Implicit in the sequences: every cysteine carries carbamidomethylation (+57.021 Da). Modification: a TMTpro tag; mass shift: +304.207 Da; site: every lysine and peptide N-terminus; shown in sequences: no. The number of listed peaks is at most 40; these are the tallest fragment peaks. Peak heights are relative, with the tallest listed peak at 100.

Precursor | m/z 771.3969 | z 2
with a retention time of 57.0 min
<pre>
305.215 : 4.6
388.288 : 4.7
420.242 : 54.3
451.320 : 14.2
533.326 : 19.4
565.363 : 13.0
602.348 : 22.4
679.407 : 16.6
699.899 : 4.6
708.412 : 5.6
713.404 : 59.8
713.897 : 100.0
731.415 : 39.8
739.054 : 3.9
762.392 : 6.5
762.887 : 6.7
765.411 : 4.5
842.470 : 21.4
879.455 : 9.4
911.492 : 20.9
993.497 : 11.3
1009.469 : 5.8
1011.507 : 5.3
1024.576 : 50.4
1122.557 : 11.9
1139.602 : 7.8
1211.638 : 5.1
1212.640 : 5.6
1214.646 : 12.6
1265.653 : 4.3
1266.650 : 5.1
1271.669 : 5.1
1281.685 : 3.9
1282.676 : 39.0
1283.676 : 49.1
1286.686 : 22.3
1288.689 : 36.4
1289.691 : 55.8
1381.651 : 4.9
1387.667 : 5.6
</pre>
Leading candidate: DIS[Phospho]YNNK - high, 90%; DLS[Phospho]YNNK - very low, 5%
Mass alone cannot separate the I and L versions.
Mods: phosphorylation on S3 | Bond coverage: 6 of 6 | Observed mass: 1540.779 Da | Order not shown by the fragments: none
Fragment matches for the leading candidate:
305.215: intact tag
420.242: b1
451.320: y1
533.326: b2
565.363: y2
602.348: b3-H3PO4
679.407: y3
762.392: precursor-H2O^2
762.887: precursor-NH3^2
765.411: b4-H3PO4
842.470: y4
879.455: b5-H3PO4
911.492: y5-H3PO4
993.497: b6-H3PO4
1009.469: y5
1024.576: y6-H3PO4
1122.557: y6

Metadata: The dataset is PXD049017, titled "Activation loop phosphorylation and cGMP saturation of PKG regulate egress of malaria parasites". The sample derives from Plasmodium falciparum 3D7. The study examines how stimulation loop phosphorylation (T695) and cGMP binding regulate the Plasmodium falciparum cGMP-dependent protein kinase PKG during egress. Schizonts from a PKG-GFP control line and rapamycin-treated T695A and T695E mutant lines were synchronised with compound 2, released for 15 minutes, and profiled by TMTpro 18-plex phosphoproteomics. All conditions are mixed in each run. Digested with trypsin. Precursors were fragmented using CID; instrument: Orbitrap Eclipse.